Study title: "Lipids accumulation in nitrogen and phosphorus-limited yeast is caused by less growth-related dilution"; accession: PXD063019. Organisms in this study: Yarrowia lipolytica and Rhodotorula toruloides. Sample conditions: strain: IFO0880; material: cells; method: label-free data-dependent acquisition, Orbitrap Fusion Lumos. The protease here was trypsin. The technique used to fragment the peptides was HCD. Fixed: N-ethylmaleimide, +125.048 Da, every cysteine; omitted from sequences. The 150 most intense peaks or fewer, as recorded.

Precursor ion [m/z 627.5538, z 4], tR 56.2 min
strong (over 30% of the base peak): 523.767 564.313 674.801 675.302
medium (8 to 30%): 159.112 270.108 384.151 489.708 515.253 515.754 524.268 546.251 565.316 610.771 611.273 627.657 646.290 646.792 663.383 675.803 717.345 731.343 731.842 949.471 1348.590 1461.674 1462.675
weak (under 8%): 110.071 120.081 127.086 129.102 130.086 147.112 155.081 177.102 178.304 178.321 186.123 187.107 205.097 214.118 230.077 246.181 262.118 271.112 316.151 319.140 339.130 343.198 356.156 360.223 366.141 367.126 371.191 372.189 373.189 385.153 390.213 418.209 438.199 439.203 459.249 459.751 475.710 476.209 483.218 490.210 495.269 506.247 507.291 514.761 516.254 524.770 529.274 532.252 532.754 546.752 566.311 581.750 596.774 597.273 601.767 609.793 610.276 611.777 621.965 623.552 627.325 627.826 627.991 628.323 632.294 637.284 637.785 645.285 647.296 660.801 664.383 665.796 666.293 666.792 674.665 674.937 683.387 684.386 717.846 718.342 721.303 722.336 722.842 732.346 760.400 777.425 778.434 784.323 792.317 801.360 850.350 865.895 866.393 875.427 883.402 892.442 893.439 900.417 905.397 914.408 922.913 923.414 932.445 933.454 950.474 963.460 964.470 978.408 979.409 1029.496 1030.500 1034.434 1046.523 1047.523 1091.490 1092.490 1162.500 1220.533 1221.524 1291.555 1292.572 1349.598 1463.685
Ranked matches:
- SVEMHHEQLEAGLPGDNVGFNVK (very high)
PTMs: none | Mass error: -2.0 ppm | Backbone bonds with an ion: 19 of 22 | Precursor neutral mass: 2506.186 Da | Residues the ladder does not order: S1-V2, M4-H6
Peak labels: b12++ (674.801); y5 (564.313); b12++ iso1 (675.302); y10++ (523.767); PGDN internal (384.151); b10++ (610.771); b11++ (646.290); PGD internal (270.108); b13++ (731.343); y10-NH3++ (515.253); b8++ (489.708); b13 (1461.674); b10++ iso1 (611.273); b13++ iso1 (731.842); y5 iso1 (565.316); y9 (949.471); b12 (1348.590); y10++ iso1 (524.268); b9++ (546.251); y6 (663.383); b12++ iso2 (675.803); b11++ iso1 (646.792); a2 (159.112); b13 iso1 (1462.675); y10-NH3++ iso1 (515.754); GFN internal (319.140); b8 (978.408); y7 (777.425); y10 (1046.523); y9-NH3 (932.445); y4 (507.291); b8++ iso1 (490.210); y8 (892.442); b17++ (922.913); y3 (360.223); b9 (1091.490); b12-NH3++ (666.293); b12-H2O++ (665.796); y10-NH3 (1029.496); b9++ iso1 (546.752); b17++ iso1 (923.414); b12 iso1 (1349.598); NVGF internal (418.209); b2 (187.107); b16++ (865.895); PGDNV internal (483.218); y1 (147.112); y9 iso1 (950.474); b11-H2O++ (637.284); y10-NH3 iso1 (1030.500); NV-CO internal (186.123); y10 iso1 (1047.523); y2 (246.181); PGDN internal iso1 (385.153); b16++ iso1 (866.393); y10-H2O++ (514.761); b10 (1220.533); b8 iso1 (979.409); PG internal (155.081); y6 iso1 (664.383); b7 (850.350); b11-H2O++ iso1 (637.785); y8 iso1 (893.439); y1-H2O (129.102); b13-H2O++ (722.336); y3-NH3 (343.198); y9-NH3 iso1 (933.454); b12-NH3++ iso1 (666.792); y10++ iso2 (524.770); b11++ iso2 (647.296); y7 iso1 (778.434); b10-H2O++ (601.767); b13++ iso2 (732.346); y1-NH3 (130.086); GF internal (205.097); y7-NH3 (760.400); b10++ iso2 (611.777); DN internal (230.077); b6 (721.303); b9 iso1 (1092.490); b3 (316.151); b13 iso2 (1463.685); FN internal (262.118); PG-CO internal (127.086); NV internal (214.118); GF-CO internal (177.102); PGD internal iso1 (271.112); EQL internal (371.191); b17-NH3++ (914.408); b13-H2O++ iso1 (722.842); immonium H (110.071); immonium F (120.081); y8-NH3 (875.427); y10-NH3++ iso2 (516.254)